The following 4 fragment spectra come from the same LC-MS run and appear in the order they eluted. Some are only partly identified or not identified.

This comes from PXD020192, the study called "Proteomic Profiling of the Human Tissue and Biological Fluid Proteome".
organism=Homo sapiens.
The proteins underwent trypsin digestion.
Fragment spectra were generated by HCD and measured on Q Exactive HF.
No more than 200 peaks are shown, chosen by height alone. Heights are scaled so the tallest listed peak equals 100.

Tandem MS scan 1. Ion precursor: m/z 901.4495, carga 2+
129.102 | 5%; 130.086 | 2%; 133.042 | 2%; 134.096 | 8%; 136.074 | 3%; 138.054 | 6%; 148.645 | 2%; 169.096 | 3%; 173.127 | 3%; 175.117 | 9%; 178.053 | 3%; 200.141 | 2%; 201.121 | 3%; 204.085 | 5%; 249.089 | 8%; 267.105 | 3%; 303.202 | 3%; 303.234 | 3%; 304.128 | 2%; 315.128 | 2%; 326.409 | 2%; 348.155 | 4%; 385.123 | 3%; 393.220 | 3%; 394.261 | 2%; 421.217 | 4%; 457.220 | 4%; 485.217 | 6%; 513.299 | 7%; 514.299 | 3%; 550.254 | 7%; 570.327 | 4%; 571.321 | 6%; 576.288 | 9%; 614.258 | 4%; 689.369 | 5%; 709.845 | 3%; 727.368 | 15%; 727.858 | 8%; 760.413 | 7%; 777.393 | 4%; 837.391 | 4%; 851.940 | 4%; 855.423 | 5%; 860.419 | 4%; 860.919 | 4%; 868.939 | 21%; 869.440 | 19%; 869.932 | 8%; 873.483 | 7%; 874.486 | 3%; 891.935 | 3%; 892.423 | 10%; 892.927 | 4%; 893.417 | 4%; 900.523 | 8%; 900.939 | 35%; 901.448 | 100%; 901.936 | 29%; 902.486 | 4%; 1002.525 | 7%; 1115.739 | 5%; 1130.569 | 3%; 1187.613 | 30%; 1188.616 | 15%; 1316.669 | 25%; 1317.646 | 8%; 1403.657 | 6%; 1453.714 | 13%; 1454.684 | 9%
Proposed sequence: M(ox)TVHEGQELALGC(cam)LAR at M+1 (0.90)
Modifications: oxidation on M1 and carbamidomethylation on C13 | Calculated mass: 1799.8658 Da | Matched intensity: 65% | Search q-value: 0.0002 | Species: Homo sapiens
Peak identities: 175.12 -> y1, 576.29 -> y5, 689.37 -> y6, 760.41 -> y7, 873.48 -> y8, 1002.53 -> y9, 1187.61 -> y11, 1316.67 -> y12, 1453.71 -> y13, 727.37 -> y13²⁺, 249.09 -> b2, 348.16 -> b3, 485.22 -> b4, 614.26 -> b5, 421.22 -> b4-CH4SO, 457.22 -> a4, 868.94 -> p-CH4SO²⁺, 891.94 -> p-H2O²⁺, 892.42 -> p-NH3²⁺, 900.94 -> p²⁺, 173.13 -> internal TV-CO, 201.12 -> internal TV, 267.11 -> internal HE, 315.13 -> internal EGQ, 133.04 -> immonium C(cam), 869.44 -> p-CH4SO²⁺ M+1, 874.49 -> y8 M+1, 892.93 -> p-NH3²⁺ M+1, 901.45 -> p²⁺ M+1, 1188.62 -> y11 M+1

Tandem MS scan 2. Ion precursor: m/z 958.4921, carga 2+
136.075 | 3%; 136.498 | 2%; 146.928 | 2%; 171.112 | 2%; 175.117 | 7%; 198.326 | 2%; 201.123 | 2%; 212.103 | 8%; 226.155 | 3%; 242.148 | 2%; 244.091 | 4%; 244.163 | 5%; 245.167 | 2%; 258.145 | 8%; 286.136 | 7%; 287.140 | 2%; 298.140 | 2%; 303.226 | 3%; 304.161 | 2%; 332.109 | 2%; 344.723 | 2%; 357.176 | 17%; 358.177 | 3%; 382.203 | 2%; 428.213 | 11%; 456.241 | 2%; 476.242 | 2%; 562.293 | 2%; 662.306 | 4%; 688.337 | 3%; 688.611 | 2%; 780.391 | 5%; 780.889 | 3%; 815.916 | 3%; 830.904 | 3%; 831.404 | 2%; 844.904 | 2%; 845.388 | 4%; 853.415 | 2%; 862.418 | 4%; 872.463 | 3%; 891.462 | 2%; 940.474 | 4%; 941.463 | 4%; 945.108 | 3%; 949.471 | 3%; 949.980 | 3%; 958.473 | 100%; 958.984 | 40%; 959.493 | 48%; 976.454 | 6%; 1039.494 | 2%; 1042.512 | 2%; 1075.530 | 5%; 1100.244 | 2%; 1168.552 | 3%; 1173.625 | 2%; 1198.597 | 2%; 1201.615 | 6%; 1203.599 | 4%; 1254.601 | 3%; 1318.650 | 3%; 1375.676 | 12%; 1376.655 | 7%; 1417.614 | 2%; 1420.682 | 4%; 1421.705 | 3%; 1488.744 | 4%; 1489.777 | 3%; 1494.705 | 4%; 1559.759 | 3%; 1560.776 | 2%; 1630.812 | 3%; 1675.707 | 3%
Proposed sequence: (cam)-DLAALGDKVNSLGETAER (0.85); else something unlisted (0.15)
Modifications: carbamidomethylation on the N-terminus | Calculated mass: 1914.9647 Da | Mass error: +2.6 ppm | Matched intensity: 31% | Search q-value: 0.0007 | Species: Homo sapiens
Peak identities: 175.12 -> y1, 304.16 -> y2, 476.24 -> y4, 662.31 -> y6, 862.42 -> y8, 976.45 -> y9, 1075.53 -> y10, 1203.60 -> y11, 1318.65 -> y12, 1375.68 -> y13, 688.34 -> y13²⁺, 1488.74 -> y14, 1559.76 -> y15, 780.39 -> y15²⁺, 1630.81 -> y16, 815.92 -> y16²⁺, 872.46 -> y17²⁺, 286.14 -> b2, 357.18 -> b3, 428.21 -> b4, 845.39 -> y8-NH3, 562.29 -> b11-H2O²⁺, 258.15 -> a2, 949.47 -> p-H2O²⁺, 171.11 -> internal LG, 201.12 -> internal SL, 242.15 -> internal ALG, 287.14 -> b2 M+1, 358.18 -> b3 M+1, 780.89 -> y15²⁺ M+1, 949.98 -> p-H2O²⁺ M+1

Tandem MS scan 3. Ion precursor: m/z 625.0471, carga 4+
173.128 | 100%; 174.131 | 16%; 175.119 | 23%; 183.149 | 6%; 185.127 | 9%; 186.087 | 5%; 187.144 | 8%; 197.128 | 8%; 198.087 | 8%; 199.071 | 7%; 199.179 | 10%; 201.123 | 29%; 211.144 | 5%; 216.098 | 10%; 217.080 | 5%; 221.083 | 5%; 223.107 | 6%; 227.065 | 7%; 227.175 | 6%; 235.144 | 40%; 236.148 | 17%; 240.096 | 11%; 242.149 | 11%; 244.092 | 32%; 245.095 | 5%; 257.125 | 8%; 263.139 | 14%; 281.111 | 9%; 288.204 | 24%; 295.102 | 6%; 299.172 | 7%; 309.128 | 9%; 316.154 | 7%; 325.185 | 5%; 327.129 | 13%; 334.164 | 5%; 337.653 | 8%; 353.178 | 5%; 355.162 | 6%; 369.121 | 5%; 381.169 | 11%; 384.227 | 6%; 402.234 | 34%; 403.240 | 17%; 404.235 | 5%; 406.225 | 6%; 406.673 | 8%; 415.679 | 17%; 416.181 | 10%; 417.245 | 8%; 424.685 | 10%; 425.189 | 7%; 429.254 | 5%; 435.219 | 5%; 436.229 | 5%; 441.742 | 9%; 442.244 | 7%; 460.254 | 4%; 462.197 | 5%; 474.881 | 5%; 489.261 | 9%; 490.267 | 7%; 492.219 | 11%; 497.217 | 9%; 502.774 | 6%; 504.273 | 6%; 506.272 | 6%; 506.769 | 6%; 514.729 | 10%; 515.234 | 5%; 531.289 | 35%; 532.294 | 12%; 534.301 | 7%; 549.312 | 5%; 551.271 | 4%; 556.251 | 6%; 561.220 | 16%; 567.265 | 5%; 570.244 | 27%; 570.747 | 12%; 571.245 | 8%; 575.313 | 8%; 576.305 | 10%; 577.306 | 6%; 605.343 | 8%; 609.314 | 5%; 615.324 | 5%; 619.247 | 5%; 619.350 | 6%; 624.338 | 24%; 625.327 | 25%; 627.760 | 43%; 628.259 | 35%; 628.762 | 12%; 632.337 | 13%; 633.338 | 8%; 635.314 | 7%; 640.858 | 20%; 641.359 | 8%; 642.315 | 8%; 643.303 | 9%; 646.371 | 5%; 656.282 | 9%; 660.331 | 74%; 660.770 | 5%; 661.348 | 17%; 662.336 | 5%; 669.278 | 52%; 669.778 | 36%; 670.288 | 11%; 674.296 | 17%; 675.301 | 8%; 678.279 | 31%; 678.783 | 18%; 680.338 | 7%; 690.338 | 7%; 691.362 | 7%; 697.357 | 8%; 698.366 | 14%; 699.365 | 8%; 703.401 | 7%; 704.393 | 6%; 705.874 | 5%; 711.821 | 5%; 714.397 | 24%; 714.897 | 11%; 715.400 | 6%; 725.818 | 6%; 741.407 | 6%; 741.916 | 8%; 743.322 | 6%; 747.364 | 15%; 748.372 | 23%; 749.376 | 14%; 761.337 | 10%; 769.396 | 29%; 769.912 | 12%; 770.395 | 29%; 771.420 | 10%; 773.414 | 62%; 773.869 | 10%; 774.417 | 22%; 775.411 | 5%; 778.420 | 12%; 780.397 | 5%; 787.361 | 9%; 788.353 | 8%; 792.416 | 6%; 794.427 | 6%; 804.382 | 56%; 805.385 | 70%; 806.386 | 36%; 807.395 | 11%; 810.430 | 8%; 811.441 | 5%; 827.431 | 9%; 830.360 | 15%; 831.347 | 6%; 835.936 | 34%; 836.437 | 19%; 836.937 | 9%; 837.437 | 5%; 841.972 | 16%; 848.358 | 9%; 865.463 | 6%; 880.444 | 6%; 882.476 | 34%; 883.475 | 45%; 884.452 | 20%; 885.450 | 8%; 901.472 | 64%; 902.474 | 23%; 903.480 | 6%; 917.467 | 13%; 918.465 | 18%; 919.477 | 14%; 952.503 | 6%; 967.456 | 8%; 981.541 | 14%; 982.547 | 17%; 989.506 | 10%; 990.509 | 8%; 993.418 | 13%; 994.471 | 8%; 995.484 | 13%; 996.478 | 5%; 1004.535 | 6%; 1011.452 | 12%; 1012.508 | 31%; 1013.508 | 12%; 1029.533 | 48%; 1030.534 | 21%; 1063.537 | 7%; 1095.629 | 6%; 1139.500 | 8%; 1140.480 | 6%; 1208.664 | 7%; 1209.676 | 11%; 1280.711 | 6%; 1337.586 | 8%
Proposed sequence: H(cam)NHDLSSYQDTIQQLENELR (0.40); else (cam)-HNHDLSSYQDTIQQLENELR (0.20); else HNH(cam)DLSSYQDTIQQLENELR (0.10); else something unlisted (0.30)
The doubt is over which residue is modified.
Peak identities (best match): 175.12 -> y1, 288.20 -> y2, 417.25 -> y3, 531.29 -> y4, 660.33 -> y5, 773.41 -> y6, 901.47 -> y7, 1029.53 -> y8, 309.13 -> b2, 561.22 -> b4, 281.11 -> b4²⁺, 674.30 -> b5, 337.65 -> b5²⁺, 761.34 -> b6, 381.17 -> b6²⁺, 848.36 -> b7, 424.69 -> b7²⁺, 570.24 -> b9²⁺, 627.76 -> b10²⁺, 678.28 -> b11²⁺, 642.32 -> y5-H2O, 643.30 -> y5-NH3, 884.45 -> y7-NH3, 1012.51 -> y8-NH3, 656.28 -> b5-H2O, 743.32 -> b6-H2O, 830.36 -> b7-H2O, 831.35 -> b7-NH3, 415.68 -> b7-H2O²⁺, 993.42 -> b8-H2O, 497.22 -> b8-H2O²⁺, 619.25 -> b10-NH3²⁺, 669.28 -> b11-H2O²⁺, 725.82 -> b12-H2O²⁺, 173.13 -> internal LS-CO, 199.07 -> internal DT-H2O, 201.12 -> internal LS, 216.10 -> internal QD-CO, 217.08 -> internal DT, 242.15 -> internal IQ, 244.09 -> internal QD, 257.13 -> internal QQ, 174.13 -> internal LS-CO M+1, 245.10 -> internal QD M+1, 416.18 -> b7-H2O²⁺ M+1, 425.19 -> b7²⁺ M+1, 532.29 -> y4 M+1, 570.75 -> b9²⁺ M+1, 571.25 -> b9²⁺ M+2, 628.26 -> b10²⁺ M+1, 628.76 -> b10²⁺ M+2, 669.78 -> b11-H2O²⁺ M+1, 675.30 -> b5 M+1, 678.78 -> b11²⁺ M+1, 774.42 -> y6 M+1, 885.45 -> y7-NH3 M+1, 902.47 -> y7 M+1, 903.48 -> y7 M+2, 1013.51 -> y8-NH3 M+1, 1030.53 -> y8 M+1

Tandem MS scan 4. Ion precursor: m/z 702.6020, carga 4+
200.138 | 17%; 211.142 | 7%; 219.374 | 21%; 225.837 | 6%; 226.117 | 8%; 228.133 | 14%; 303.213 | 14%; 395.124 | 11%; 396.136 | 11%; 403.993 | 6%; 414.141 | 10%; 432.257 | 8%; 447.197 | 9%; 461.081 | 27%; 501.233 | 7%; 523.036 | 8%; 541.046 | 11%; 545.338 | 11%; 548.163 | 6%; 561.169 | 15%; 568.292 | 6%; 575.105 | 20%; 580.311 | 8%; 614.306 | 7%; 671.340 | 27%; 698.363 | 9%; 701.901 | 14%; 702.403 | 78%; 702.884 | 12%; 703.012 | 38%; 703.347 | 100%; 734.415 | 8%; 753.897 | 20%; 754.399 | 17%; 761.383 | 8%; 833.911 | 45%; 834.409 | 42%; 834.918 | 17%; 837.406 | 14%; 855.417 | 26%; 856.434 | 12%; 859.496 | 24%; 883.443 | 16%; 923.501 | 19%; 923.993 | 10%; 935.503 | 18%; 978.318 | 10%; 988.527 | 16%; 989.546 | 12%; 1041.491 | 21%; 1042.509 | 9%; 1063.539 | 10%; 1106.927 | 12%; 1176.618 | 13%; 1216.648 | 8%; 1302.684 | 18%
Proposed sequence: KAEGDLGPSWVC(cam)GFSNLESQVLEKR at M+1 (0.99)
Modifications: carbamidomethylation on C12 | Calculated mass: 2805.3756 Da | Matched intensity: 38% | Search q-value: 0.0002 | Species: Homo sapiens
Peak identities: 303.21 -> y2, 432.26 -> y3, 545.34 -> y4, 859.50 -> y7, 988.53 -> y8, 1302.68 -> y11, 753.90 -> y13²⁺, 833.91 -> y14²⁺, 883.44 -> y15²⁺, 200.14 -> b2, 501.23 -> b5, 614.31 -> b6, 671.34 -> b7, 855.42 -> b9, 1041.49 -> b10, 837.41 -> b9-H2O, 228.13 -> internal NL, 754.40 -> y13²⁺ M+1, 834.41 -> y14²⁺ M+1